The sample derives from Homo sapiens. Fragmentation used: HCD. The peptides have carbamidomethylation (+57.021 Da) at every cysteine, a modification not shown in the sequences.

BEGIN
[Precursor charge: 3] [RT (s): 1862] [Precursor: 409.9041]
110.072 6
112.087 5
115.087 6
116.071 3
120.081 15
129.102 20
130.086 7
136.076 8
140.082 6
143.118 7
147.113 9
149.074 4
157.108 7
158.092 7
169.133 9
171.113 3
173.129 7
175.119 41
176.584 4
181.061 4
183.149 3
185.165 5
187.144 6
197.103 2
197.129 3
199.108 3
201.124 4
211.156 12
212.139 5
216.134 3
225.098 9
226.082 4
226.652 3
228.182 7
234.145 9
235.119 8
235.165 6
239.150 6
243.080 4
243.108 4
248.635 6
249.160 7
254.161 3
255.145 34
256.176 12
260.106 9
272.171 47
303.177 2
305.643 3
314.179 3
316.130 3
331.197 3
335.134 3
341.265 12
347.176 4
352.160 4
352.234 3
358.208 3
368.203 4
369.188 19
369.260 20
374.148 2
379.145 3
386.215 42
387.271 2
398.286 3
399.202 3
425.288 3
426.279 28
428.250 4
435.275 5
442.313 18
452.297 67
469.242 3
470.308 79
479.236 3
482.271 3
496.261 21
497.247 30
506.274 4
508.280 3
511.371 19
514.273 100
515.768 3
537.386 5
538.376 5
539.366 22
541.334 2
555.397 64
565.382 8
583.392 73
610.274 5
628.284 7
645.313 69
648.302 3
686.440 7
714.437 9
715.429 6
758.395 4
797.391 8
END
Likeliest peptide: RVITIMQNPR
Assignment confidence: 99%
Protein: Small ribosomal subunit protein uS13 (RPS18, P62269)
Species: Homo sapiens
Measured neutral mass: 1226.690 Da
Order not fixed by the main ion series: R1-V2
Fragment annotation: 175.119 (y1) | 272.171 (y2) | 386.215 (y3) | 514.273 (y4) | 645.313 (y5) | 758.395 (y6) | 256.176 (b2) | 369.260 (b3) | 470.308 (b4) | 583.392 (b5) | 714.437 (b6) | 157.108 (y1-H2O) | 158.092 (y1-NH3) | 254.161 (y2-H2O) | 255.145 (y2-NH3) | 368.203 (y3-H2O) | 369.188 (y3-NH3) | 496.261 (y4-H2O) | 497.247 (y4-NH3) | 628.284 (y5-NH3) | 239.150 (b2-NH3) | 120.081 (b2-NH3^2+) | 352.234 (b3-NH3) | 452.297 (b4-H2O) | 226.652 (b4-H2O^2+) | 565.382 (b5-H2O) | 228.182 (a2) | 341.265 (a3) | 442.313 (a4) | 555.397 (a5) | 686.440 (a6) | 243.108 (int QN) | 260.106 (int MQ) | 374.148 (int MQN) | 112.087 (imm R-NH3)